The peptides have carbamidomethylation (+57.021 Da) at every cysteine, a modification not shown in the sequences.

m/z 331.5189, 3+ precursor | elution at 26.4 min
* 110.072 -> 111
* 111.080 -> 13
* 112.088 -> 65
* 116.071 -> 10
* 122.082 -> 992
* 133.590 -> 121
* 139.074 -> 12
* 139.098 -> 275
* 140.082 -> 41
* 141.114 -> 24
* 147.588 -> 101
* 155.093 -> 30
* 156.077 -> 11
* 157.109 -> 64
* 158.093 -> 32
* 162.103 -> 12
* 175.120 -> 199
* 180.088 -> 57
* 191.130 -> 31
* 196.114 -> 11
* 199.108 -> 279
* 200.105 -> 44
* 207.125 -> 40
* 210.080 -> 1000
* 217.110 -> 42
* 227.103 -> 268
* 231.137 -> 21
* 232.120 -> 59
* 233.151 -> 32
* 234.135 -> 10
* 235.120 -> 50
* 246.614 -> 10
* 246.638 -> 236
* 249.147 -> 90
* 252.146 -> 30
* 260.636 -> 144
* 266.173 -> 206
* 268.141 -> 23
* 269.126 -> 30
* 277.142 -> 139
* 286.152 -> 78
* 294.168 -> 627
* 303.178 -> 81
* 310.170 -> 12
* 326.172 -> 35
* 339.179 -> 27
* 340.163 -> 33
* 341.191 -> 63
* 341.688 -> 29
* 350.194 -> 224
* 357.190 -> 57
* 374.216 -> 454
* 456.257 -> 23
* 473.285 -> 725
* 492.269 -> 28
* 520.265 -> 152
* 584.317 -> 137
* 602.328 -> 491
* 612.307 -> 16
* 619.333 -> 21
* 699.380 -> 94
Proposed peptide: RHPEVAQR
P(correct): 0.99
Modified residues: none; Mass error: +3.7 ppm; Explained intensity: 61%; Source protein: Semaphorin-7A (SEMA7A, O75326); Position in protein: 383-390
Ions assigned: Imm-H (110.072); Imm-R-NH3 (112.088); b2-NH3++ (139.074); b2++ (147.588); y1-H2O (157.109); y1-NH3 (158.093); y1 (175.120); b3++ (196.114); int(PE-CO) (199.108); int(AQ) (200.105); int(HP-CO) (207.125); int(PE) (227.103); int(HP) (235.120); b4++ (260.636); a2 (266.173); b2-NH3 (277.142); y2-NH3 (286.152); b2 (294.168); y2 (303.178); b5++ (310.170); int(PEV) (326.172); y6-H2O++ (341.191); y6++ (350.194); y3-NH3 (357.190); y3 (374.216); y4-NH3 (456.257); y4 (473.285); a4 (492.269); b4 (520.265); y5-H2O (584.317); y5 (602.328); b5 (619.333); y6 (699.380)

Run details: The sample comes from Homo sapiens. The experiment used HCD for fragmentation.